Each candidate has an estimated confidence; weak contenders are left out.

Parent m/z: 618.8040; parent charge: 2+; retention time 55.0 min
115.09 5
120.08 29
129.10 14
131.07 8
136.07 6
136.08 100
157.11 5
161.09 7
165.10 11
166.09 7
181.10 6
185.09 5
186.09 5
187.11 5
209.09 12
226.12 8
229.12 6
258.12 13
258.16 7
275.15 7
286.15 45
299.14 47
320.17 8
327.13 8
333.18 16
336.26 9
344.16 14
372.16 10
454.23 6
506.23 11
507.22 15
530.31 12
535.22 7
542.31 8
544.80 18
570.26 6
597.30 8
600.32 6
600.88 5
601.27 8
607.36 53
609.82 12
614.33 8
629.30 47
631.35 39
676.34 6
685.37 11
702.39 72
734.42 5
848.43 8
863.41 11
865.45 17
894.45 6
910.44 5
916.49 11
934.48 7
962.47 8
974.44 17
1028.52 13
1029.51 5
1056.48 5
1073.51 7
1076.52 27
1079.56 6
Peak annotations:
161.09 y2 +AA
530.31 y5 +RVN
631.35 y6 +T
702.39 y7 +A
865.45 y8 +Y
1028.52 y9 +Y
209.09 b2 +(-17.03)-QP
372.16 b3 +Y
535.22 b4 +Y
863.41 b7 +ATR
962.47 b8 +V
1076.52 b9 +N
614.33 y6-NH3
685.37 y7-NH3
848.43 y8-NH3
181.10 a2
344.16 a3
507.22 a4
934.48 a8
186.09 internal-NA
299.14 internal-YY-CO
327.13 internal-YY
136.08 immonium Y
Best candidate: (-17.03)-QPYYATRVNAA [0.99]
Precursor error: -0.0 ppm
Intensity explained: 49%
Bond coverage: 8 of 10
Protein: Tyrosine-protein phosphatase non-receptor type 6 (PTPN6, P29350)
Location: 211-221
Neutral mass: 1235.593 Da
Residues whose order the peaks leave open: Q1-P2

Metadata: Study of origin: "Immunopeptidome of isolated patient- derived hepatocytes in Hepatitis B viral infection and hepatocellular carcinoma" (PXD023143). Sampled organism(s): Homo sapiens. Recorded for this sample: extract: HLA-I bound peptides (immunoprecipitation). Protease: none. Spectra were recorded on Orbitrap Fusion Lumos using HCD fragmentation.